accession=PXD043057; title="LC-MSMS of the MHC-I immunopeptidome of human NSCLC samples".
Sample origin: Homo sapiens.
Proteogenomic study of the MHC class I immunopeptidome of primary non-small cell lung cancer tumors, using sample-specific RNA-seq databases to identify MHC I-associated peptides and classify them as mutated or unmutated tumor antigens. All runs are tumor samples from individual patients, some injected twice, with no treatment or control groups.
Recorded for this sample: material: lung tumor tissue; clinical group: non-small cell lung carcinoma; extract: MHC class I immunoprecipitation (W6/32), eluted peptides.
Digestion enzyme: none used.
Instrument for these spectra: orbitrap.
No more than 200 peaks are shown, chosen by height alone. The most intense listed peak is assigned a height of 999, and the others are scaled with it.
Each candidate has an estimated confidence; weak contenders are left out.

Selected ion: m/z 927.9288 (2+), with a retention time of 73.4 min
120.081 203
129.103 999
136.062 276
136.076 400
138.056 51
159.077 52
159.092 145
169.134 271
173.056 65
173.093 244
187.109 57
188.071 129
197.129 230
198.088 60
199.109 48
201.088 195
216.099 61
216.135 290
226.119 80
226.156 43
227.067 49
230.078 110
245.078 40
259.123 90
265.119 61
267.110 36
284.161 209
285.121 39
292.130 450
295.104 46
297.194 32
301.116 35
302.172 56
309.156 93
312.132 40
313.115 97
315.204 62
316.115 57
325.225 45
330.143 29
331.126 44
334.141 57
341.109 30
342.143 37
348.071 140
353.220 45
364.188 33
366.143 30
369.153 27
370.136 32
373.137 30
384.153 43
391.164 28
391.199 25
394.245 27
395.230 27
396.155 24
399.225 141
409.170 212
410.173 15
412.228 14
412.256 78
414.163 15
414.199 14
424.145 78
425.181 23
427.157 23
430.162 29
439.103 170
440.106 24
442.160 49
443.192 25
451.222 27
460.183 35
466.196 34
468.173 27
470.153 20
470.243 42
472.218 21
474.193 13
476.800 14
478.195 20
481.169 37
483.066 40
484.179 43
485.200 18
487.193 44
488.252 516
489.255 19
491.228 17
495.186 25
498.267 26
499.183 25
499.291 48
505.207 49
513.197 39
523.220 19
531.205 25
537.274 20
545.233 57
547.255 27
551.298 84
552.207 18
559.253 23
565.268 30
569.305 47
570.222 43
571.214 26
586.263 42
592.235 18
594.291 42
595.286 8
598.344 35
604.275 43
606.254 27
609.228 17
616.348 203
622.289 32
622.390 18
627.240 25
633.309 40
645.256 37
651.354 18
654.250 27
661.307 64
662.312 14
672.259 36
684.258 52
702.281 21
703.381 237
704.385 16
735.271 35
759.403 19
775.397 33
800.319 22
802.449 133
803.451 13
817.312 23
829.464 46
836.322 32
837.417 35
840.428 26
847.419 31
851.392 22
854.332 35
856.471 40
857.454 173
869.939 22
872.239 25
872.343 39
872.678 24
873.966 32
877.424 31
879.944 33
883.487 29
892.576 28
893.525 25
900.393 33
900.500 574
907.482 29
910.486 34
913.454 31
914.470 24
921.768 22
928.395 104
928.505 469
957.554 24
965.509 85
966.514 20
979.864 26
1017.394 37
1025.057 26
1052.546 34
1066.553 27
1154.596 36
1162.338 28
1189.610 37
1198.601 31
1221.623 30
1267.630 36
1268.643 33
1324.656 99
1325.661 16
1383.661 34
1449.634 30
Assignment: AEDGGTGGGSTYVSKPVSW
Posterior probability: 99%
Other possibilities: n/a
Mods: none | Calculated mass: 1853.8432 Da | Mass error: -0.1 ppm | Backbone bonds with an ion: 14 of 18 | Measured neutral mass: 1853.843 Da | Order taken from the database: A1-E2, G8-S10, S18-W19
Fragment ions: imm. Y = 136.076; imm. W = 159.092; a2 = 173.093; internal GGT-H2O = 198.088; b2 = 201.088; internal GGT = 216.099; internal DGG = 230.078; internal PVS = 284.161; y2 = 292.130; internal VSK-H2O = 297.194; internal VSK = 315.204; b3 = 316.115; internal KPV = 325.225; internal DGGT = 331.126; internal TYV = 364.188; b4 = 373.137; y3 = 391.199; internal GSTY = 409.170; internal GSTY isotope = 410.173; internal VSKP = 412.256; b5 = 430.162; internal STYV = 451.222; y4-H2O = 470.243; y4 = 488.252; y4 isotope = 489.255; b6-H2O = 513.197; b6 = 531.205; b7-H2O = 570.222; y5 = 616.348; b8-H2O = 627.240; b9-H2O = 684.258; y6 = 703.381; y6 isotope = 704.385; y7 = 802.449; y7 isotope = 803.451; b11-H2O = 872.343; y8 = 965.509; y8 isotope = 966.514; y9 = 1066.553; y12 = 1267.630; y12 isotope = 1268.643; y13 = 1324.656; y13 isotope = 1325.661